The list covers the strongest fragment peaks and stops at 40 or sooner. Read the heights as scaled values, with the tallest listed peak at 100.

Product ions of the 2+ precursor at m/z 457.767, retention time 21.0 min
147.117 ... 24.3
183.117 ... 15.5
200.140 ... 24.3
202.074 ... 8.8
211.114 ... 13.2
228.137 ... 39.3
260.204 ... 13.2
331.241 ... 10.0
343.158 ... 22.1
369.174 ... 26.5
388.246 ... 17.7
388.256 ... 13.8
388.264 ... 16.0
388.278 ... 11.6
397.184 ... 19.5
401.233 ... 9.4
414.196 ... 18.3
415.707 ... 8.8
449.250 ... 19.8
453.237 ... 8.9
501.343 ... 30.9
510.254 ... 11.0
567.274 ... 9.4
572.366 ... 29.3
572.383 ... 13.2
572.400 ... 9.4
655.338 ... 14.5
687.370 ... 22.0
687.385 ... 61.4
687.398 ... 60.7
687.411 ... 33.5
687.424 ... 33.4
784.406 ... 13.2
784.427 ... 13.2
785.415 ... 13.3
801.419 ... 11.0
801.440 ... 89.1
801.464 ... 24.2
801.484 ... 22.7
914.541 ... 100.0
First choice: LNDALGAIK
Estimated probability: 0.99
Mods: none; Molecular formula: C40H71N11O13; Monoisotopic mass: 913.5233 Da; Explained intensity: 41%; Cleavages seen: 6 of 8; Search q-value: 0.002; Neutral mass: 913.519 Da; Stretches of unproven order: G6-A7, I8-K9
Ion assignments:
a2	200.140
b2	228.137
b3	343.158
y4	388.256
y8^2	401.233
b4	414.196
precursor-17^2	449.250
y5	501.343
b5-17	510.254
b6-17	567.274
y6	572.383
b7	655.338
y7	687.398
y8-17	784.427
y8	801.440

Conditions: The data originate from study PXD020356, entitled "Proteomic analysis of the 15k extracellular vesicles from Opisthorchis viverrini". Sample from Opisthorchis viverrini. The study characterises the proteome of the larger extracellular vesicles (microvesicles pelleting at 15,000 g) released by the liver fluke Opisthorchis viverrini. Vesicles were split into surface-exposed peptides, luminal cargo and membrane-associated proteins, and each fraction was analysed by LC-MS/MS. Recorded for this sample: material: extracellular vesicles pelleting at 15,000 g (microvesicles); extract: EV cargo (luminal) proteins. The digest was prepared with trypsin. Source instrument: TripleTOF 6600.